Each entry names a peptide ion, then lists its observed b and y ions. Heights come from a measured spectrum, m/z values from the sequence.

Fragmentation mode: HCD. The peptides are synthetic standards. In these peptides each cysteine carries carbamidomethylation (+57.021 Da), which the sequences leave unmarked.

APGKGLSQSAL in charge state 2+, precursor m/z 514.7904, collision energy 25
m/z: 132.102; intensity: 1600; assignment: y1
m/z: 169.097; intensity: 1000; assignment: b2
m/z: 203.139; intensity: 1801; assignment: y2
m/z: 226.119; intensity: 100; assignment: b3
m/z: 290.171; intensity: 1200; assignment: y3
m/z: 354.214; intensity: 400; assignment: b4
m/z: 370.208; intensity: 400; assignment: b8 2+
m/z: 411.235; intensity: 200; assignment: b5
m/z: 413.725; intensity: 1700; assignment: b9 2+
m/z: 418.230; intensity: 300; assignment: y4
m/z: 430.745; intensity: 100; assignment: y9 2+
m/z: 449.243; intensity: 3201; assignment: b10 2+
m/z: 479.272; intensity: 10000; assignment: y10 2+
m/z: 505.262; intensity: 700; assignment: y5
m/z: 524.319; intensity: 1100; assignment: b6
m/z: 611.351; intensity: 400; assignment: b7
m/z: 675.367; intensity: 300; assignment: y7
m/z: 739.410; intensity: 2300; assignment: b8
m/z: 803.462; intensity: 200; assignment: y8
m/z: 826.442; intensity: 1801; assignment: b9
m/z: 860.484; intensity: 2700; assignment: y9
m/z: 897.479; intensity: 1600; assignment: b10
m/z: 957.536; intensity: 400; assignment: y10

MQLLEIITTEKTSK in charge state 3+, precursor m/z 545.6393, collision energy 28
m/z: 147.113; intensity: 900; assignment: y1
m/z: 234.145; intensity: 400; assignment: y2
m/z: 260.106; intensity: 5601; assignment: b2
m/z: 335.193; intensity: 700; assignment: y3
m/z: 347.193; intensity: 300; assignment: y6 2+
m/z: 373.190; intensity: 1500; assignment: b3
m/z: 397.716; intensity: 900; assignment: y7 2+
m/z: 454.258; intensity: 1000; assignment: y8 2+
m/z: 463.287; intensity: 400; assignment: y4
m/z: 510.800; intensity: 1000; assignment: y9 2+
m/z: 575.322; intensity: 2200; assignment: y10 2+
m/z: 592.330; intensity: 800; assignment: y5
m/z: 615.317; intensity: 1000; assignment: b5
m/z: 631.864; intensity: 3799; assignment: y11 2+
m/z: 688.406; intensity: 10000; assignment: y12 2+
m/z: 693.378; intensity: 2100; assignment: y6
m/z: 728.401; intensity: 1600; assignment: b6
m/z: 752.435; intensity: 2800; assignment: y13 2+
m/z: 794.425; intensity: 5498; assignment: y7
m/z: 907.509; intensity: 3000; assignment: y8
m/z: 1020.594; intensity: 1400; assignment: y9
m/z: 1149.636; intensity: 1100; assignment: y10

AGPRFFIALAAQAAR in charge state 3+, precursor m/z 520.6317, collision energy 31
m/z: 175.119; intensity: 1200; assignment: y1
m/z: 223.130; intensity: 200; assignment: y4 2+
m/z: 226.119; intensity: 100; assignment: b3
m/z: 246.156; intensity: 700; assignment: y2
m/z: 258.648; intensity: 400; assignment: y5 2+
m/z: 294.167; intensity: 300; assignment: y6 2+
m/z: 317.193; intensity: 1801; assignment: y3
m/z: 338.682; intensity: 700; assignment: b6 2+
m/z: 350.709; intensity: 300; assignment: y7 2+
m/z: 382.220; intensity: 300; assignment: b4
m/z: 395.224; intensity: 1100; assignment: b7 2+
m/z: 430.742; intensity: 2000; assignment: b8 2+
m/z: 445.252; intensity: 3701; assignment: y4
m/z: 487.285; intensity: 900; assignment: b9 2+
m/z: 516.289; intensity: 8101; assignment: y5
m/z: 522.803; intensity: 300; assignment: b10 2+
m/z: 529.288; intensity: 200; assignment: b5
m/z: 587.326; intensity: 10000; assignment: y6
m/z: 657.870; intensity: 200; assignment: b13 2+
m/z: 676.357; intensity: 2600; assignment: b6
m/z: 700.410; intensity: 3501; assignment: y7
m/z: 716.415; intensity: 100; assignment: y13 2+
m/z: 771.447; intensity: 2200; assignment: y8
m/z: 789.441; intensity: 3601; assignment: b7
m/z: 860.478; intensity: 8301; assignment: b8
m/z: 973.562; intensity: 1700; assignment: b9
m/z: 1044.599; intensity: 600; assignment: b10
m/z: 1115.636; intensity: 100; assignment: b11

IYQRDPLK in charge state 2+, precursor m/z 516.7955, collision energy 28
m/z: 147.113; intensity: 2500; assignment: y1
m/z: 260.197; intensity: 600; assignment: y2
m/z: 277.155; intensity: 300; assignment: b2
m/z: 338.674; intensity: 200; assignment: b5 2+
m/z: 357.250; intensity: 6699; assignment: y3
m/z: 378.722; intensity: 100; assignment: y6 2+
m/z: 387.201; intensity: 400; assignment: b6 2+
m/z: 460.253; intensity: 1200; assignment: y7 2+
m/z: 561.314; intensity: 100; assignment: b4
m/z: 628.378; intensity: 300; assignment: y5
m/z: 676.341; intensity: 10000; assignment: b5
m/z: 756.436; intensity: 1600; assignment: y6
m/z: 773.394; intensity: 700; assignment: b6
m/z: 886.478; intensity: 2800; assignment: b7
m/z: 919.500; intensity: 1100; assignment: y7

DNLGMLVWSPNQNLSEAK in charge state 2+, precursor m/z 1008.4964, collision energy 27
m/z: 147.113; intensity: 300; assignment: y1
m/z: 230.077; intensity: 600; assignment: b2
m/z: 400.183; intensity: 1400; assignment: b4
m/z: 434.225; intensity: 500; assignment: y4
m/z: 531.223; intensity: 2000; assignment: b5
m/z: 644.307; intensity: 2700; assignment: b6
m/z: 743.376; intensity: 2700; assignment: b7
m/z: 929.455; intensity: 1300; assignment: b8
m/z: 1000.506; intensity: 6899; assignment: y9
m/z: 1016.487; intensity: 500; assignment: b9
m/z: 1087.538; intensity: 9199; assignment: y10
m/z: 1273.617; intensity: 10000; assignment: y11
m/z: 1372.686; intensity: 3799; assignment: y12
m/z: 1485.770; intensity: 1600; assignment: y13

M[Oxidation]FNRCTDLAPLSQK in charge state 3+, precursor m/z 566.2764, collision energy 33
m/z: 147.113; intensity: 1000; assignment: y1
m/z: 275.171; intensity: 700; assignment: y2
m/z: 286.674; intensity: 3601; assignment: y5 2+
m/z: 295.111; intensity: 500; assignment: b2
m/z: 322.192; intensity: 200; assignment: y6 2+
m/z: 362.203; intensity: 3101; assignment: y3
m/z: 363.147; intensity: 300; assignment: b5 2+
m/z: 413.670; intensity: 200; assignment: b6 2+
m/z: 471.184; intensity: 4900; assignment: b7 2+
m/z: 475.287; intensity: 1200; assignment: y4
m/z: 527.726; intensity: 400; assignment: b8 2+
m/z: 565.255; intensity: 300; assignment: b4
m/z: 572.340; intensity: 10000; assignment: y5
m/z: 643.377; intensity: 2400; assignment: y6
m/z: 644.838; intensity: 200; assignment: y11 2+
m/z: 701.859; intensity: 600; assignment: y12 2+
m/z: 725.286; intensity: 200; assignment: b5
m/z: 756.461; intensity: 900; assignment: y7
m/z: 775.393; intensity: 400; assignment: y13 2+
m/z: 826.333; intensity: 200; assignment: b6
m/z: 871.488; intensity: 500; assignment: y8
m/z: 941.360; intensity: 4099; assignment: b7
m/z: 1054.444; intensity: 600; assignment: b8
m/z: 1125.482; intensity: 600; assignment: b9

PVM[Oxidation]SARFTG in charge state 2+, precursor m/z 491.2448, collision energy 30
m/z: 177.087; intensity: 300; assignment: y2
m/z: 197.128; intensity: 4900; assignment: b2
m/z: 329.671; intensity: 300; assignment: b6 2+
m/z: 344.164; intensity: 1801; assignment: b3
m/z: 393.184; intensity: 500; assignment: y7 2+
m/z: 403.205; intensity: 600; assignment: b7 2+
m/z: 442.718; intensity: 1300; assignment: y8 2+
m/z: 453.729; intensity: 1200; assignment: b8 2+
m/z: 480.257; intensity: 400; assignment: y4
m/z: 551.294; intensity: 900; assignment: y5
m/z: 638.326; intensity: 5298; assignment: y6
m/z: 785.361; intensity: 10000; assignment: y7
m/z: 805.403; intensity: 400; assignment: b7
m/z: 884.429; intensity: 3701; assignment: y8